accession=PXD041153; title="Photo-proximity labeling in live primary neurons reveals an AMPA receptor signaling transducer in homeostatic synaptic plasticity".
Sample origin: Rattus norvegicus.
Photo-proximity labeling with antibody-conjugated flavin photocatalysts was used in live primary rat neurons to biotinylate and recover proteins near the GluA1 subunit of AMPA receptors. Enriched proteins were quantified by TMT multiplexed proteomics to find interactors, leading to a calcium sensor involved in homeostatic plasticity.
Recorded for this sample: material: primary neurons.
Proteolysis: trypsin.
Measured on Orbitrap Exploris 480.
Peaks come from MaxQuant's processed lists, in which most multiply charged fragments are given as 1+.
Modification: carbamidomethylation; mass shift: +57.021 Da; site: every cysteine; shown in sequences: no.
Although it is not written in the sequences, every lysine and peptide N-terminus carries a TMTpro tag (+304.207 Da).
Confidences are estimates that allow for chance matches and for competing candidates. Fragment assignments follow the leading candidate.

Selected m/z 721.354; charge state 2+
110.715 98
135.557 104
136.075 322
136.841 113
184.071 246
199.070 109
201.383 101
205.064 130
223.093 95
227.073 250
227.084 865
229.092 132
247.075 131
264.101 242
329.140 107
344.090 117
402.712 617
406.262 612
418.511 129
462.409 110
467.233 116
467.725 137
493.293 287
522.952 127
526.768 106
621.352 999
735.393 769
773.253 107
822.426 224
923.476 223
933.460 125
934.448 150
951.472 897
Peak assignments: {"621.352": "b3", "951.472": "b6", "735.393": "b4", "406.262": "b1", "493.293": "b2", "264.101": "y2", "822.426": "b5", "923.476": "a6", "934.448": "b6-NH3", "229.092": "internal NN", "247.075": "y2-NH3", "933.460": "b6-H2O"}
Likeliest peptide: TSQNSELNNM
ID confidence: 0.90
Other contenders: none
PTMs: only the fixed ones
Formula: C51[13C]7H97N15[15N]2O23S
Intensity explained: 54%
Cleavages seen: 7 of 9
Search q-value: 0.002
Taxon: Homo sapiens
Neutral mass: 1440.693 Da
Stretches of unproven order: L7-N8, N9-M10